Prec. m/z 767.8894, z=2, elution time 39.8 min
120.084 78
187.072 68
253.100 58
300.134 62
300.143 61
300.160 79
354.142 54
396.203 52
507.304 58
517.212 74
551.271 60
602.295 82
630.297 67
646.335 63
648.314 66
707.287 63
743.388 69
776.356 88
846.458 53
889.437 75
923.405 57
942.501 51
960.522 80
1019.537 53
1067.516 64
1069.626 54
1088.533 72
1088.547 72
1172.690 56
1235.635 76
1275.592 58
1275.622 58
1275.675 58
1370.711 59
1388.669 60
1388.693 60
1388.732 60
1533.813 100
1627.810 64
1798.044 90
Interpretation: ADLFQAITDHYIQ (99%)
PTMs: none; Chemical formula: C70H103N17O22; Monoisotopic mass: 1533.7464 Da; Error: +11.6 ppm; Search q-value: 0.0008; Organism: Homo sapiens; Stretches of unproven order: A1-D2, Q5-A6, T8-Y11
Fragment assignments: 776.356 y6, 889.437 y7 +I, 1088.533 y9 +QA, 1235.635 y10 +F, 187.072 b2 +AD, 300.160 b3 +L, 646.335 b6 +FQA, 1275.592 b11, 1388.693 b12 +I, 942.501 y8-H2O, 1370.711 b12-H2O, 354.142 internal TDH, 517.212 internal TDHY

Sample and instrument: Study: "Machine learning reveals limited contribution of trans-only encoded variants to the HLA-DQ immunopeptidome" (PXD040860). The sample was sourced from Homo sapiens. Conditions of this sample: run type: fraction series; strain: IHW09063; material: HLA-homozygous B lymphoblastoid cells; medium: RPMI with 15% fetal bovine serum and sodium pyruvate; extract: HLA-DQ-bound peptides (SPVL3 antibody affinity eluate); fraction: RP-HPLC fraction 25. No protease was added before measurement. What were the spectra measured on? TripleTOF 5600.